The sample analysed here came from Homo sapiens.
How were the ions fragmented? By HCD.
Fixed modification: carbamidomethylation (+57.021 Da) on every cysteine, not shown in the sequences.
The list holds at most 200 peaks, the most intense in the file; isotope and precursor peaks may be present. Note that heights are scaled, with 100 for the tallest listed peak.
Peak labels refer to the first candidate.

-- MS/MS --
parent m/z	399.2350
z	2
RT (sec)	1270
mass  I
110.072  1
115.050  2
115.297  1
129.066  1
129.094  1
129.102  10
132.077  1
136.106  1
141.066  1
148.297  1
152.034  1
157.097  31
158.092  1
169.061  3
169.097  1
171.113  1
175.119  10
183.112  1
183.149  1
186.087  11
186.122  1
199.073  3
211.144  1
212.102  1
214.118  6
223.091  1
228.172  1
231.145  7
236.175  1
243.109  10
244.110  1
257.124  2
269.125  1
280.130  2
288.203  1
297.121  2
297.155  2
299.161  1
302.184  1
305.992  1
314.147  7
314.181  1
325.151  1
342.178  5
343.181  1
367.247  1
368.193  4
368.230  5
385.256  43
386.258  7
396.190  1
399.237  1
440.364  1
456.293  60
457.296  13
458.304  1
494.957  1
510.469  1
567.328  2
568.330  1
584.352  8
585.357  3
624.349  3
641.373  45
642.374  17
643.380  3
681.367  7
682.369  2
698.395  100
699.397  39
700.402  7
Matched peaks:
115.050	int(GG)
129.102	a2
157.097	b2
158.092	y1-NH3
169.097	int(AP)
175.119	y1
183.149	int(PL-CO)
186.087	int(GQ)
186.122	a3
211.144	int(PL)
214.118	b3
243.109	int(GGQ)
244.110	int(GGQ) M+1
257.124	int(GQA)
288.203	y2
297.155	int(QAP)
314.147	int(GGQA)
314.181	a4
325.151	b4-NH3
342.178	b4
343.181	b4 M+1
367.247	y3-H2O
368.230	y3-NH3
385.256	y3
386.258	y3 M+1
396.190	b5-NH3
399.237	precursor++
456.293	y4
457.296	y4 M+1
567.328	y5-NH3
568.330	y5-NH3 M+1
584.352	y5
585.357	y5 M+1
624.349	y6-NH3
641.373	y6
642.374	y6 M+1
643.380	y6 M+2
681.367	y7-NH3
682.369	y7-NH3 M+1
698.395	y7
699.397	y7 M+1
700.402	y7 M+2
ID: VGGQAPLR
Reliability: 0.99
PTMs: none
Chemical formula: C34H60N12O10
Mass error: -0.1 ppm
Explained intensity: 92%
Protein: ADP-ribosylation factor-like protein 11 (ARL11, Q969Q4)
Protein positions: 64-71
Neutral mass: 796.455 Da
Order taken from the database: none